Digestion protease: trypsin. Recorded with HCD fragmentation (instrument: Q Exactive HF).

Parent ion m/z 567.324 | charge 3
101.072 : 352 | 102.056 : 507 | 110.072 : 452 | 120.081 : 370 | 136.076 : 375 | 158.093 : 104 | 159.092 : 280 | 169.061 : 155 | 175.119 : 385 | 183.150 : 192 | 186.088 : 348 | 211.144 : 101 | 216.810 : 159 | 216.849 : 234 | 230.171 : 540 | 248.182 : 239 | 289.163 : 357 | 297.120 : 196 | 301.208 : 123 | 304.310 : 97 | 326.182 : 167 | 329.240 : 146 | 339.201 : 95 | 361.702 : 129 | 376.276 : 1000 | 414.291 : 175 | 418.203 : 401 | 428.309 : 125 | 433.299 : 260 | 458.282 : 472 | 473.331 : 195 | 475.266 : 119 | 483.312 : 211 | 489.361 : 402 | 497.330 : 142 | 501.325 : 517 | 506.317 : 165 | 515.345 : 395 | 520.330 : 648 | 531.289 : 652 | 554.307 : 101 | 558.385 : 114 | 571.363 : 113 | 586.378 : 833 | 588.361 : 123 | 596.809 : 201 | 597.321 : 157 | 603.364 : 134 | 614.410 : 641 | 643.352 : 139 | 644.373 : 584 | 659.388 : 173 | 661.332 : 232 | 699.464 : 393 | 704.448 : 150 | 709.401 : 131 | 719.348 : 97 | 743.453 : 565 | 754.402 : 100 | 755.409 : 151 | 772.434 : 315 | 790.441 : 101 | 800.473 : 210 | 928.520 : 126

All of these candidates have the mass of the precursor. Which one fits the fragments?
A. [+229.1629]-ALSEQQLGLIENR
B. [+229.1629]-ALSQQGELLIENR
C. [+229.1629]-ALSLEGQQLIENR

Choose C, [+229.1629]-ALSLEGQQLIENR. b and y ions that find a matching peak: 8 for A, 8 for B and 12 for C.

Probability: 99%
Peaks accounted for: [(101.072, "imm(Q)"), (102.056, "imm(E)"), (158.093, "y1-NH3"), (175.119, "y1"), (230.171, "tag ion"), (289.163, "y2"), (301.208, "b1"), (414.291, "b2"), (418.203, "y3"), (473.331, "a3"), (483.312, "b3-H2O"), (501.325, "b3"), (531.289, "y4"), (614.410, "b4"), (644.373, "y5"), (743.453, "b5"), (755.409, "y6-NH3"), (772.434, "y6"), (800.473, "b6")]